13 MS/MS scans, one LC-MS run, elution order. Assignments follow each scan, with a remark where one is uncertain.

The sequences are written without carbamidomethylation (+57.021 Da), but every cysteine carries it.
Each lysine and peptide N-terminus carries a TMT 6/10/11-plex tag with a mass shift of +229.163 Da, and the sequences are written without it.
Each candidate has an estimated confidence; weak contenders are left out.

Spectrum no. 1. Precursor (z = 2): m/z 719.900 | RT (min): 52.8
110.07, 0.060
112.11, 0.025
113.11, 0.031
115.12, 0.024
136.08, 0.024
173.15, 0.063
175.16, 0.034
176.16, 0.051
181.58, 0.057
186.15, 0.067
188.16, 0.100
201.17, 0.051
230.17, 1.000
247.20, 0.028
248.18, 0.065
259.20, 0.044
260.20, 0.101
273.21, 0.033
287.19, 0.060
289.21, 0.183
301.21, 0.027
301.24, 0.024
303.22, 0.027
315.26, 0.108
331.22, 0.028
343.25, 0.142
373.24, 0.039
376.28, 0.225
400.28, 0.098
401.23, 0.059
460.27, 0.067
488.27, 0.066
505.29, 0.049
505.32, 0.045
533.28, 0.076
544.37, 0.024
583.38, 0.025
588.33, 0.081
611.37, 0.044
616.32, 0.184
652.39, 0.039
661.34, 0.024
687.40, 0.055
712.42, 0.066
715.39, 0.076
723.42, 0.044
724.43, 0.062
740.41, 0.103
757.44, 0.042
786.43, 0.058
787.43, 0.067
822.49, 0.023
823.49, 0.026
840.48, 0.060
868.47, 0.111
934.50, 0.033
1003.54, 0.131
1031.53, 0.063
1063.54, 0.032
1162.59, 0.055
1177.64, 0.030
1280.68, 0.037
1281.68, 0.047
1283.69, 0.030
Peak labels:
| m/z | ion |
|---|---|
| 376.28 | y1 +K |
| 331.22 | b1 +T |
| 533.28 | b3 +SD |
| 661.34 | b4 +Q |
| 1003.54 | y6-H2O |
| 303.22 | a1 |
| 230.17 | tag ion |
Likeliest peptide: TSDQTW(ox)VK
Confidence: possible, 40%
Not ruled out: something else (possible, 60%)

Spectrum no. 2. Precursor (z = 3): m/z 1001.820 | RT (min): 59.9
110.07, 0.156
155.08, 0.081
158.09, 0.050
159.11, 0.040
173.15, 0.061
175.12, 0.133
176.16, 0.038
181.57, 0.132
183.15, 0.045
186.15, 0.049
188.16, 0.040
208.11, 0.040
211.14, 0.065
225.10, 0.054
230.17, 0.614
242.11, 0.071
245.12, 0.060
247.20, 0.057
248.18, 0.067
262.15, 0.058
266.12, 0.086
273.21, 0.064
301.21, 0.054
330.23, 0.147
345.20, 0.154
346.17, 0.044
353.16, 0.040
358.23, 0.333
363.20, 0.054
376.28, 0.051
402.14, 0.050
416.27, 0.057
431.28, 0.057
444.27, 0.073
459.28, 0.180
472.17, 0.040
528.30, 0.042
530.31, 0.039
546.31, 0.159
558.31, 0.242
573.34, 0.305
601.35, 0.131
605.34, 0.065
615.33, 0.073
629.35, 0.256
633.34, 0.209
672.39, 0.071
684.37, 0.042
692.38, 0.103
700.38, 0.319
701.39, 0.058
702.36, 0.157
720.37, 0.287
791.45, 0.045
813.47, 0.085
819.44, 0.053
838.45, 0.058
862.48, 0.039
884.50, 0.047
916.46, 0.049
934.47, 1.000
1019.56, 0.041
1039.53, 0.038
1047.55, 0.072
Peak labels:
| m/z | ion |
|---|---|
| 175.12 | y1 +R |
| 262.15 | y2 +S |
| 363.20 | y3 +T |
| 573.34 | y5 +PL |
| 701.39 | y6 +Q |
| 838.45 | y7 +H |
| 1039.53 | y9 +NS |
| 358.23 | b1 +Q |
| 459.28 | b2 +T |
| 546.31 | b3 +S |
| 633.34 | b4 +S |
| 720.37 | b5 +S |
| 819.44 | b6 +V |
| 934.47 | b7 +D |
| 1047.55 | b8 +I |
| 158.09 | y1-NH3 |
| 245.12 | y2-NH3 |
| 346.17 | y3-NH3 |
| 684.37 | y6-NH3 |
| 528.30 | b3-H2O |
| 615.33 | b4-H2O |
| 702.36 | b5-H2O |
| 916.46 | b7-H2O |
| 330.23 | a1 |
| 431.28 | a2 |
| 605.34 | a4 |
| 692.38 | a5 |
| 791.45 | a6 |
| 1019.56 | a8 |
| 155.08 | internal PG |
| 183.15 | internal IP-CO |
| 211.14 | internal IP |
| 225.10 | internal SH |
| 242.11 | internal PGS |
| 266.12 | internal HQ |
| 353.16 | internal SHQ |
| 402.14 | internal PGSC |
| 110.07 | H immonium |
| 230.17 | tag ion |
Likeliest peptide: QTSSSVDIIPGSCNSSNNSHQPLTSR with an M+1 precursor
Confidence: confident, 99%
Intensity explained: 70%; Organism: Mus musculus

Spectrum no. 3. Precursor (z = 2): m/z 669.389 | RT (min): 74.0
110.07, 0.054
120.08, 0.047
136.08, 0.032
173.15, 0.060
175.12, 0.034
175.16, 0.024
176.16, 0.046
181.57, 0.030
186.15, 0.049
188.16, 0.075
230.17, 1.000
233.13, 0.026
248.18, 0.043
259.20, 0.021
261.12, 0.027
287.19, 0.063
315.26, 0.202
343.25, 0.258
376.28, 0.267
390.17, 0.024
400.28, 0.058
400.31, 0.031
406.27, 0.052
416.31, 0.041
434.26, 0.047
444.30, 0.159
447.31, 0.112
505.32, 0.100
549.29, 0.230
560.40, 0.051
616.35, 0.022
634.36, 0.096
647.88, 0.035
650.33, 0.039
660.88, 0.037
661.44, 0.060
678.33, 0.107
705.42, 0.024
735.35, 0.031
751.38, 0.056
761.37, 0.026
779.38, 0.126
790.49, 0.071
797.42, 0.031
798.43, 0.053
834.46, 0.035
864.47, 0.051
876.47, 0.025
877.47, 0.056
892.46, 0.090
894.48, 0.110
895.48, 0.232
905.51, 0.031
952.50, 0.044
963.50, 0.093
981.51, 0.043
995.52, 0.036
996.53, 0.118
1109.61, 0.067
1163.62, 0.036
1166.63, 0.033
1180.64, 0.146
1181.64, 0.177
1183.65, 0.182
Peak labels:
| m/z | ion |
|---|---|
| 376.28 | y1 +K |
| 505.32 | y2 +E |
| 634.36 | y3 +E |
| 894.48 | y5 +P(ox)F |
| 995.52 | y6 +T |
| 343.25 | b1 +I |
| 444.30 | b2 +T |
| 616.35 | y3-H2O |
| 876.47 | y5-H2O |
| 315.26 | a1 |
| 416.31 | a2 |
| 390.17 | internal P(ox)FE |
| 120.08 | F immonium |
| 230.17 | tag ion |
Likeliest peptide: ITP(ox)FEEK
Confidence: possible, 50%
Not ruled out: something else (possible, 50%)

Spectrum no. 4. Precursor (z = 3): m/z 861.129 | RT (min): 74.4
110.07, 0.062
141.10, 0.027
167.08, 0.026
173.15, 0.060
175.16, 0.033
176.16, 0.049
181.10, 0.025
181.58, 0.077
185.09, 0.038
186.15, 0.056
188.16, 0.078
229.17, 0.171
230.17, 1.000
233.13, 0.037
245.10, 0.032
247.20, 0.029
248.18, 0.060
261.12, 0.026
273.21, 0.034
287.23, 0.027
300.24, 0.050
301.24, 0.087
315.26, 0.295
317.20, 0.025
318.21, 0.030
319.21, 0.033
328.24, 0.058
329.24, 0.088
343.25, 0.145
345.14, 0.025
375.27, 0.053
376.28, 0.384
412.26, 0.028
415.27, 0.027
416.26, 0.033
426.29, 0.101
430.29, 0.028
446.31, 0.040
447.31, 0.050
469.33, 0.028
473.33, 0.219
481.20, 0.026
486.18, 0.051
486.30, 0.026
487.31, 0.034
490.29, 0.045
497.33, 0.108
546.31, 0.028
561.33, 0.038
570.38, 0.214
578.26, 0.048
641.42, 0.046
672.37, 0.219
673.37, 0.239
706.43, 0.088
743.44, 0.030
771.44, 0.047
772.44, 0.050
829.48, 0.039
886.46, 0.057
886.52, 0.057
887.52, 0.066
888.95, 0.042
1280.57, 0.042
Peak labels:
| m/z | ion |
|---|---|
| 376.28 | y1 +K |
| 473.33 | y2 +P |
| 570.38 | y3 +P |
| 641.42 | y4 +A |
| 343.25 | b1 +I |
| 490.29 | b2 +M(ox) |
| 561.33 | b3 +A |
| 426.29 | b2-CH4SO |
| 497.33 | b3-CH4SO |
| 315.26 | a1 |
| 486.18 | internal PSEGD |
| 230.17 | tag ion |
Likeliest peptide: IM(ox)APPERDLSPSEGDVAPPK with an M+1 precursor
Confidence: likely, 75%
Not ruled out: something else (unlikely, 25%)

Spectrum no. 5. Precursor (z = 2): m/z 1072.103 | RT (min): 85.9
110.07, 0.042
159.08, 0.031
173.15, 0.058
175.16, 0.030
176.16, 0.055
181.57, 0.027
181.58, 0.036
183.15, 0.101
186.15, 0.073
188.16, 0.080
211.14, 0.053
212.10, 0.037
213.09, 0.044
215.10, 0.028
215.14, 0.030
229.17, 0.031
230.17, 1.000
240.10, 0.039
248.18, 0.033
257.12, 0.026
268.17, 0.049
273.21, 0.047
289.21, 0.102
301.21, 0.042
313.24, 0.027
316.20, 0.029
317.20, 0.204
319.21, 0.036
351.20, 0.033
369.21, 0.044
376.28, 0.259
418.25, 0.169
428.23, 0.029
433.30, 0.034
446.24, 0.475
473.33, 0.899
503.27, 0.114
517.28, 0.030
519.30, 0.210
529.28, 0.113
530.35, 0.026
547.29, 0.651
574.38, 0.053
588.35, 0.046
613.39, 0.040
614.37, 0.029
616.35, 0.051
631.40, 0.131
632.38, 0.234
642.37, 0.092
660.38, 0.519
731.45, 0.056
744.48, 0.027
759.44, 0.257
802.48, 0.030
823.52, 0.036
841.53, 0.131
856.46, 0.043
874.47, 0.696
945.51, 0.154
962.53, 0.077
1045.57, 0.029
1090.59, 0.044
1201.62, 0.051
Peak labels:
| m/z | ion |
|---|---|
| 376.28 | y1 +K |
| 473.33 | y2 +P |
| 574.38 | y3 +T |
| 631.40 | y4 +G |
| 744.48 | y5 +L |
| 841.53 | y6 +P |
| 317.20 | b1 +S |
| 446.24 | b2 +E |
| 547.29 | b3 +T |
| 660.38 | b4 +L |
| 759.44 | b5 +V |
| 874.47 | b6 +N(deam) |
| 945.51 | b7 +A |
| 1201.62 | b9 +QQ |
| 613.39 | y4-H2O |
| 614.37 | y4-NH3 |
| 823.52 | y6-H2O |
| 428.23 | b2-H2O |
| 529.28 | b3-H2O |
| 642.37 | b4-H2O |
| 856.46 | b6-H2O |
| 289.21 | a1 |
| 418.25 | a2 |
| 519.30 | a3 |
| 632.38 | a4 |
| 731.45 | a5 |
| 159.08 | internal GT |
| 183.15 | internal PL-CO |
| 211.14 | internal PL |
| 215.10 | internal VN(deam) |
| 215.14 | internal TL |
| 257.12 | internal QQ |
| 268.17 | internal PLG |
| 369.21 | internal TPLG |
| 230.17 | tag ion |
Likeliest peptide: SETLVN(deam)AQQTPLGTPK
Confidence: confident, 99%
Intensity explained: 85%; Organism: Mus musculus

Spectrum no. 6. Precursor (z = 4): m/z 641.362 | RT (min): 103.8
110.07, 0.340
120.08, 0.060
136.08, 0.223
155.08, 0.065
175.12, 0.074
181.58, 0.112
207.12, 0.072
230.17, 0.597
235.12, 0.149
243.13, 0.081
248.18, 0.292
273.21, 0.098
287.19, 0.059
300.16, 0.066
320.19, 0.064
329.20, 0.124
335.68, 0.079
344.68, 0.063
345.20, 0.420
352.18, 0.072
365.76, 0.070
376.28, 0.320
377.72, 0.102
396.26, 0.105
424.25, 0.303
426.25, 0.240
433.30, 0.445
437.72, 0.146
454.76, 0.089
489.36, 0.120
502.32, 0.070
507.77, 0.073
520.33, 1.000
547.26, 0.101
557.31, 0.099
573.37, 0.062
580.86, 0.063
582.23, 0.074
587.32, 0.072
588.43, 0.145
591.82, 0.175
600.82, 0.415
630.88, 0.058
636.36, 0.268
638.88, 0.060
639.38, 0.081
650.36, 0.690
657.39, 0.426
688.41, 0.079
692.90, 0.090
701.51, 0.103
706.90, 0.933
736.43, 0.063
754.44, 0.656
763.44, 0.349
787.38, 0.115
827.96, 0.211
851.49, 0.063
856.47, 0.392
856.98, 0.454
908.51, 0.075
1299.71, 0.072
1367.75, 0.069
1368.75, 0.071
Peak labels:
| m/z | ion |
|---|---|
| 376.28 | y1 +K |
| 433.30 | y2 +G |
| 520.33 | y3 +S |
| 657.39 | y4 +H |
| 329.20 | y4^2+ |
| 754.44 | y5 +P |
| 377.72 | y5^2+ |
| 851.49 | y6 +P |
| 426.25 | y6^2+ |
| 908.51 | y7 +G |
| 454.76 | y7^2+ |
| 345.20 | b1 +N(deam) |
| 547.26 | b3 +SD |
| 352.18 | b4^2+ +R |
| 507.77 | b7^2+ +TPL |
| 557.31 | b8^2+ +V |
| 600.82 | b9^2+ +S |
| 1299.71 | b10 +V |
| 650.36 | b10^2+ |
| 706.90 | b11^2+ +L |
| 763.44 | b12^2+ +L |
| 827.96 | b13^2+ +E |
| 856.47 | b14^2+ +G |
| 502.32 | y3-H2O |
| 639.38 | y4-H2O |
| 320.19 | y4-H2O^2+ |
| 736.43 | y5-H2O |
| 787.38 | b5-NH3 |
| 591.82 | b9-H2O^2+ |
| 155.08 | internal GP |
| 207.12 | internal PH-CO |
| 235.12 | internal PH |
| 243.13 | internal LE |
| 300.16 | internal LEG |
| 110.07 | H immonium |
| 230.17 | tag ion |
| 856.98 | b14^2+ M+1 |
Likeliest peptide: N(deam)SDRTPLVSVLLEGPPHSGK
Confidence: confident, 99%
Intensity explained: 76%; Organism: Mus musculus

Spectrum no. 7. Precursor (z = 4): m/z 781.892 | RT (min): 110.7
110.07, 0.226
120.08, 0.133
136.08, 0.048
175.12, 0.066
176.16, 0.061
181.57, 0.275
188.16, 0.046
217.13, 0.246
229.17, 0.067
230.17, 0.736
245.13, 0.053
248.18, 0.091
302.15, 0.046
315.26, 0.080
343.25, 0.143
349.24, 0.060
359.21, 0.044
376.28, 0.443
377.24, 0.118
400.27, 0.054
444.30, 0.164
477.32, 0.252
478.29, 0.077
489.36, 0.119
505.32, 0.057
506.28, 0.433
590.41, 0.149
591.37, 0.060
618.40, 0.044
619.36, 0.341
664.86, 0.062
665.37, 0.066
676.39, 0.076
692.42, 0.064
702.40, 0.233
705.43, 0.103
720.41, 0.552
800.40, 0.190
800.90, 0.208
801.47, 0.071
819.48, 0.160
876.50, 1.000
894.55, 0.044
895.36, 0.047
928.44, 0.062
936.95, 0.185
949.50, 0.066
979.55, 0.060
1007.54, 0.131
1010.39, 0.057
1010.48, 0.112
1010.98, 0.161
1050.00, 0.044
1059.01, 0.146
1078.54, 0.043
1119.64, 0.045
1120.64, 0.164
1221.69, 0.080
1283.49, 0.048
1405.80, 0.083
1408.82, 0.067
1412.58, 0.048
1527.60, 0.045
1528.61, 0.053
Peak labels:
| m/z | ion |
|---|---|
| 376.28 | y1 +K |
| 477.32 | y2 +T |
| 590.41 | y3 +I |
| 705.43 | y4 +D |
| 949.50 | y6 +ED |
| 1078.54 | y7 +E |
| 800.40 | y12^2+ |
| 936.95 | y15^2+ +GTN(deam) |
| 1010.48 | y16^2+ +F |
| 1059.01 | y17^2+ +P |
| 377.24 | b1 +F |
| 506.28 | b2 +E |
| 619.36 | b3 +I |
| 720.41 | b4 +T |
| 819.48 | b5 +V |
| 876.50 | b6 +G |
| 1007.54 | b7 +M |
| 928.44 | y15-NH3^2+ |
| 1050.00 | y17-H2O^2+ |
| 702.40 | b4-H2O |
| 801.47 | b5-H2O |
| 349.24 | a1 |
| 478.29 | a2 |
| 591.37 | a3 |
| 692.42 | a4 |
| 979.55 | a7 |
| 217.13 | internal PF-CO |
| 245.13 | internal PF |
| 302.15 | internal PFG |
| 110.07 | H immonium |
| 120.08 | F immonium |
| 230.17 | tag ion |
| 800.90 | y12^2+ M+1 |
| 1010.98 | y16^2+ M+1 |
Likeliest peptide: FEITVGMPFGTN(deam)GNRGHEEDDITK with an M+1 precursor
Confidence: probable, 85%
Not ruled out: something else (unlikely, 15%)
Intensity explained: 75%; Organism: Mus musculus

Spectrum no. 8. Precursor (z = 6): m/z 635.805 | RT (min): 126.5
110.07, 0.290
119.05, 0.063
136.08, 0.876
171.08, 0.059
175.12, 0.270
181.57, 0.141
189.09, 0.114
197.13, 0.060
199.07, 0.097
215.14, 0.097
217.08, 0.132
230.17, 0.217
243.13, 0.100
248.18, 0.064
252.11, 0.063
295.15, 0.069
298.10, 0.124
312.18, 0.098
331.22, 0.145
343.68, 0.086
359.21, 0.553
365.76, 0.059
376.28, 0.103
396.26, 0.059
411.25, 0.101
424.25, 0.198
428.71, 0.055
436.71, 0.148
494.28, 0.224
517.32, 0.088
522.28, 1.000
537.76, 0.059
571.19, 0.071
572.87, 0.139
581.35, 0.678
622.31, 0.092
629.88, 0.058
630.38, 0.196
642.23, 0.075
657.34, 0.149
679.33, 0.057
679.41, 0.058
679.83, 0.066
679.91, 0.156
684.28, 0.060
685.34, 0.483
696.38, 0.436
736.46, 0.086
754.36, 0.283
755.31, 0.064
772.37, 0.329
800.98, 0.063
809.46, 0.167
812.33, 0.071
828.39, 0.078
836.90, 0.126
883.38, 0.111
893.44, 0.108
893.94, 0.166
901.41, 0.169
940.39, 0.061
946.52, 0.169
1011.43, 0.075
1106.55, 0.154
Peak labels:
| m/z | ion |
|---|---|
| 175.12 | y1 +R |
| 312.18 | y2 +H |
| 411.25 | y3 +V |
| 581.35 | y5 +GI |
| 696.38 | y6 +N(deam) |
| 809.46 | y7 +L |
| 946.52 | y8 +H |
| 1106.55 | y9 +C |
| 622.31 | y10^2+ +H |
| 679.33 | y11^2+ +N |
| 836.90 | y14^2+ +ESV |
| 893.44 | y15^2+ +L |
| 359.21 | b1 +E |
| 522.28 | b2 +Y |
| 685.34 | b3 +Y |
| 772.37 | b4 +S |
| 901.41 | b5 +E |
| 295.15 | y2-NH3 |
| 828.39 | y14-NH3^2+ |
| 754.36 | b4-H2O |
| 331.22 | a1 |
| 494.28 | a2 |
| 657.34 | a3 |
| 189.09 | internal SE-CO |
| 199.07 | internal SE-H2O |
| 215.14 | internal LE-CO |
| 217.08 | internal SE |
| 243.13 | internal LE |
| 252.11 | internal NH |
| 298.10 | internal HC |
| 110.07 | H immonium |
| 136.08 | Y immonium |
| 230.17 | tag ion |
| 679.83 | y11^2+ M+1 |
| 893.94 | y15^2+ M+1 |
Likeliest peptide: EYYSEADASHCIQQILESVNHCHLN(deam)GIVHR
Confidence: confident, 99%
Intensity explained: 76%; Organism: Mus musculus

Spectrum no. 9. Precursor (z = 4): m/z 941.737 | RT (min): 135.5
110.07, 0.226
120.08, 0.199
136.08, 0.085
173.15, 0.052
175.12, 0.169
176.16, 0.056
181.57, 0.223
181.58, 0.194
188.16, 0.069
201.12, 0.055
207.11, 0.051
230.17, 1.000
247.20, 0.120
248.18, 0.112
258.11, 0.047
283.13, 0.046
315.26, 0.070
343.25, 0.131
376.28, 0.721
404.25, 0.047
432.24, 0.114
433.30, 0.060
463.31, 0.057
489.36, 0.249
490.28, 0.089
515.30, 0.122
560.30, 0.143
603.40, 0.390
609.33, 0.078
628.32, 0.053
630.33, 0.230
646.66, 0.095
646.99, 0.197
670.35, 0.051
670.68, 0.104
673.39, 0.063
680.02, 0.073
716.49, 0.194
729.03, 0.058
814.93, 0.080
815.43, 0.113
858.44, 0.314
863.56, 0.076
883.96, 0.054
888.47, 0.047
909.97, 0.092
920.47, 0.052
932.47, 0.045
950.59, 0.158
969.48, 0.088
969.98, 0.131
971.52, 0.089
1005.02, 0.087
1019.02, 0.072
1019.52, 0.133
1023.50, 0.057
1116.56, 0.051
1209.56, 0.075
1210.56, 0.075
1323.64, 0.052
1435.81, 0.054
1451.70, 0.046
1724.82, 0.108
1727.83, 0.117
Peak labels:
| m/z | ion |
|---|---|
| 376.28 | y1 +K |
| 489.36 | y2 +I |
| 603.40 | y3 +N |
| 716.49 | y4 +I |
| 863.56 | y5 +F |
| 950.59 | y6 +S |
| 343.25 | b1 +L |
| 515.30 | b3 +GD |
| 630.33 | b4 +D |
| 858.44 | b6 +ID |
| 971.52 | b7 +L |
| 814.93 | b12^2+ |
| 969.48 | b15^2+ +HDG |
| 646.66 | b15^3+ |
| 1019.02 | b16^2+ +V |
| 315.26 | a1 |
| 110.07 | H immonium |
| 120.08 | F immonium |
| 230.17 | tag ion |
| 646.99 | b15^3+ M+1 |
| 815.43 | b12^2+ M+1 |
| 969.98 | b15^2+ M+1 |
| 1019.52 | b16^2+ M+1 |
Likeliest peptide: LGDDIDLIVRCEHDGVM(ox)TGANGEVSFINIK with an M+2 precursor
Confidence: probable, 85%
Not ruled out: something else (unlikely, 15%)
Intensity explained: 61%; Organism: Mus musculus

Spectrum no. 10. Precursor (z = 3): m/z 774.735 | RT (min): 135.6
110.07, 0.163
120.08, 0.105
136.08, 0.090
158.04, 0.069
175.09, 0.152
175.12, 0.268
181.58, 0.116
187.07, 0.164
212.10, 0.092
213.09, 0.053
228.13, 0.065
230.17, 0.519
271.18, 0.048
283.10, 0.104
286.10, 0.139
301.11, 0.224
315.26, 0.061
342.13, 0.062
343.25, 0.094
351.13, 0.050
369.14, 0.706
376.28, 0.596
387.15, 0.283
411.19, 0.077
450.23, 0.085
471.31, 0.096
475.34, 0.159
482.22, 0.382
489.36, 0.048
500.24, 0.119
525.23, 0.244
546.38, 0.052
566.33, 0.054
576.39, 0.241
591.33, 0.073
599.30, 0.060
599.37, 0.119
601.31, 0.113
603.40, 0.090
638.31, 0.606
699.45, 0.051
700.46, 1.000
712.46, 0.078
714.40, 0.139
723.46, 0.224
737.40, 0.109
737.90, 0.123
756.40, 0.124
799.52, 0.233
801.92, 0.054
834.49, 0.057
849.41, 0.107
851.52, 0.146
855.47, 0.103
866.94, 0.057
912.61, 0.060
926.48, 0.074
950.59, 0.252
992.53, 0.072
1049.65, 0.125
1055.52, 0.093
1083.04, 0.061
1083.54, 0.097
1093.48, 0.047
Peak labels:
| m/z | ion |
|---|---|
| 175.12 | y1 +R |
| 591.33 | y4 +TW(ox)I |
| 849.41 | y6 +EE |
| 1093.48 | y8 +ED |
| 343.25 | b1 +L |
| 471.31 | b2 +Q |
| 599.37 | b3 +Q |
| 712.46 | b4 +L |
| 737.40 | b10^2+ |
| 801.92 | b11^2+ +E |
| 271.18 | y2-NH3 |
| 315.26 | a1 |
| 120.08 | F immonium |
| 230.17 | tag ion |
| 737.90 | b10^2+ M+1 |
Likeliest peptide: LQQLFRDVEDEETW(ox)IR
Confidence: possible, 40%
Not ruled out: something else (possible, 60%)

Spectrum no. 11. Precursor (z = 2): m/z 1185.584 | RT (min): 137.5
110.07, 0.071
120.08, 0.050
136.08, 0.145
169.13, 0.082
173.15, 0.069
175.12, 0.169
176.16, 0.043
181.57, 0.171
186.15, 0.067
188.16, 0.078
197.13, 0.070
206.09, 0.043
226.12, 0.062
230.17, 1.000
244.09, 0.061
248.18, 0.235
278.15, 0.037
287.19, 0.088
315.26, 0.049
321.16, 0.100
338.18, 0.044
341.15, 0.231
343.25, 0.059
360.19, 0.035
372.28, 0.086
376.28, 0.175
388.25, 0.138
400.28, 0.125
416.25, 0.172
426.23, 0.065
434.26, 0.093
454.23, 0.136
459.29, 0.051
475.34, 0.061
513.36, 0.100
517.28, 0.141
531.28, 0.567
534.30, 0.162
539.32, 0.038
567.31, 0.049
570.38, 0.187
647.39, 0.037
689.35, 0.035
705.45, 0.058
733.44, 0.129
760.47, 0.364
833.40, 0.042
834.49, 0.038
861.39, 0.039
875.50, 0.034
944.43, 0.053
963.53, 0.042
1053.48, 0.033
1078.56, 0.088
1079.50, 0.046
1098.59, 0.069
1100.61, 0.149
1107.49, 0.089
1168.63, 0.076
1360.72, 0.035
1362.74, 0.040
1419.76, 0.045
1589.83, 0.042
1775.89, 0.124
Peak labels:
| m/z | ion |
|---|---|
| 175.12 | y1 +R |
| 338.18 | y2 +Y |
| 534.30 | y4 +PV |
| 647.39 | y5 +L |
| 760.47 | y6 +L |
| 875.50 | y7 +D |
| 1100.61 | y9 +PQ |
| 1362.74 | y11 +YV |
| 416.25 | b1 +W |
| 531.28 | b2 +N(deam) |
| 861.39 | b6 |
| 321.16 | y2-NH3 |
| 517.28 | y4-NH3 |
| 1589.83 | y14-CH4SO |
| 1775.89 | y16-CH4SO |
| 944.43 | b7-CH4SO |
| 1107.49 | b8-CH4SO |
| 388.25 | a1 |
| 833.40 | a6 |
| 244.09 | internal GEG |
| 341.15 | internal PQD |
| 360.19 | internal YVP |
| 454.23 | internal PQDL |
| 567.31 | internal PQDLL |
| 136.08 | Y immonium |
| 230.17 | tag ion |
Likeliest peptide: WN(deam)GEGSM(ox)YVPQDLLPVYR
Confidence: confident, 98%
Intensity explained: 59%; Organism: Mus musculus

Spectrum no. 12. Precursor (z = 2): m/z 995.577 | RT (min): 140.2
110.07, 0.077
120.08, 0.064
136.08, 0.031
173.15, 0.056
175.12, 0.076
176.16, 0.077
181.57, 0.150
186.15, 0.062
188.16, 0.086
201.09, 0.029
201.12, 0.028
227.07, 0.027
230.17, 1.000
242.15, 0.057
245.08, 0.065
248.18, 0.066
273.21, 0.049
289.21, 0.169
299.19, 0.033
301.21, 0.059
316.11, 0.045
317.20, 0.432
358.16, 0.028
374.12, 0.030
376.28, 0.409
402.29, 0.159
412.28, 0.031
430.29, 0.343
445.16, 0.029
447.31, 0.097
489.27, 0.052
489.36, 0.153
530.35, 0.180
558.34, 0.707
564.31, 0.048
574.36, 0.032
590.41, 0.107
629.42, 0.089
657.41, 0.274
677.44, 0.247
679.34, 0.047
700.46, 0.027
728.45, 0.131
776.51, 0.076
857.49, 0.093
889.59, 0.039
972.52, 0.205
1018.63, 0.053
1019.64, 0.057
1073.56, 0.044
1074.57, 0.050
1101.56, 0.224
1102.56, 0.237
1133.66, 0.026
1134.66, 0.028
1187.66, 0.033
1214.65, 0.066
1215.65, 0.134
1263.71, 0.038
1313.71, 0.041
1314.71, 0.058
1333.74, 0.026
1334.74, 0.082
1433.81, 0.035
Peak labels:
| m/z | ion |
|---|---|
| 376.28 | y1 +K |
| 489.36 | y2 +L |
| 590.41 | y3 +T |
| 677.44 | y4 +S |
| 776.51 | y5 +V |
| 889.59 | y6 +L |
| 1018.63 | y7 +E |
| 1133.66 | y8 +D |
| 1333.74 | y10 +AE |
| 317.20 | b1 +S |
| 430.29 | b2 +L |
| 558.34 | b3 +Q |
| 657.41 | b4 +V |
| 728.45 | b5 +A |
| 857.49 | b6 +E |
| 972.52 | b7 +D |
| 1101.56 | b8 +E |
| 1214.65 | b9 +L |
| 1313.71 | b10 +V |
| 412.28 | b2-H2O |
| 289.21 | a1 |
| 402.29 | a2 |
| 530.35 | a3 |
| 629.42 | a4 |
| 700.46 | a5 |
| 1073.56 | a8 |
| 201.09 | internal AE |
| 227.07 | internal ED-H2O |
| 242.15 | internal LQ |
| 245.08 | internal ED |
| 316.11 | internal AED |
| 358.16 | internal DEL |
| 374.12 | internal EDE |
| 445.16 | internal AEDE |
| 230.17 | tag ion |
| 1019.64 | y7 M+1 |
| 1074.57 | a8 M+1 |
| 1102.56 | b8 M+1 |
| 1134.66 | y8 M+1 |
| 1314.71 | b10 M+1 |
Likeliest peptide: SLQVAEDELVSTLK
Confidence: confident, 99%
Intensity explained: 80%

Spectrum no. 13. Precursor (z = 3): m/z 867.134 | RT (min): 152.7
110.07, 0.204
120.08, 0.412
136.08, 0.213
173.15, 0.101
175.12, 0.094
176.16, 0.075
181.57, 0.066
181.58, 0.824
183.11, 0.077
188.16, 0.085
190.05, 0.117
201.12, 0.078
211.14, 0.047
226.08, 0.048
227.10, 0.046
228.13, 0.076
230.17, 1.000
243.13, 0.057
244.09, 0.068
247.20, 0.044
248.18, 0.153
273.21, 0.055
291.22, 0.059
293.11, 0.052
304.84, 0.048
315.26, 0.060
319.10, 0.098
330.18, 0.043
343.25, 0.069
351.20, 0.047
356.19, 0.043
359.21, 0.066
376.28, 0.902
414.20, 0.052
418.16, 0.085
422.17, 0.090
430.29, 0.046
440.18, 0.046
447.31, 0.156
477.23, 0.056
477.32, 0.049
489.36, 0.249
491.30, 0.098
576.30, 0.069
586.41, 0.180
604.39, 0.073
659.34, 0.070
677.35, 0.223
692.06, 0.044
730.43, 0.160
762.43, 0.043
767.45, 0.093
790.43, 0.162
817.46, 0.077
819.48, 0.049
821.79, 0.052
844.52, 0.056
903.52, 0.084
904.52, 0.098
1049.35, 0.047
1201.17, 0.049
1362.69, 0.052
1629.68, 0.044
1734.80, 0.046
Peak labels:
| m/z | ion |
|---|---|
| 376.28 | y1 +K |
| 491.30 | y2 +D |
| 604.39 | y3 +L |
| 767.45 | y4 +Y |
| 477.23 | b2 +CS |
| 576.30 | b3 +V |
| 677.35 | b4 +T |
| 790.43 | b5 +L |
| 903.52 | b6 +L |
| 1362.69 | b10 |
| 659.34 | b4-H2O |
| 356.19 | internal LNQ |
| 136.08 | Y immonium |
| 230.17 | tag ion |
| 904.52 | b6 M+1 |
Likeliest peptide: CSVTLLNETDILNQYLDK with an M+2 precursor
Confidence: probable, 95%
Intensity explained: 40%; Organism: Mus musculus

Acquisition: Species: Mus musculus. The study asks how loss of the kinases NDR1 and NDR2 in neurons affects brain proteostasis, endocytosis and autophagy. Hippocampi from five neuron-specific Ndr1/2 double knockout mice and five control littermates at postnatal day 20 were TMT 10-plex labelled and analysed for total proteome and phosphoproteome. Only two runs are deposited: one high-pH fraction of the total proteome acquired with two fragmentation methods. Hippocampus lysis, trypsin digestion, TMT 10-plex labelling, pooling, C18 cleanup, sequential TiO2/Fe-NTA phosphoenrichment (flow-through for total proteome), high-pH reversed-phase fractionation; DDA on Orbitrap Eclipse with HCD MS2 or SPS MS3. Experimental condition: strain: C57BL/6J background; material: hippocampus; time: postnatal day 20; extract: total proteome (phospho-enrichment flow-through), high-pH reversed-phase fraction; tmt mix: 5 control and 5 Ndr1/2 double knockout hippocampi; fraction: high-pH fraction 4. Proteins were subjected to digestion with trypsin. Acquisition: HCD on Orbitrap Eclipse.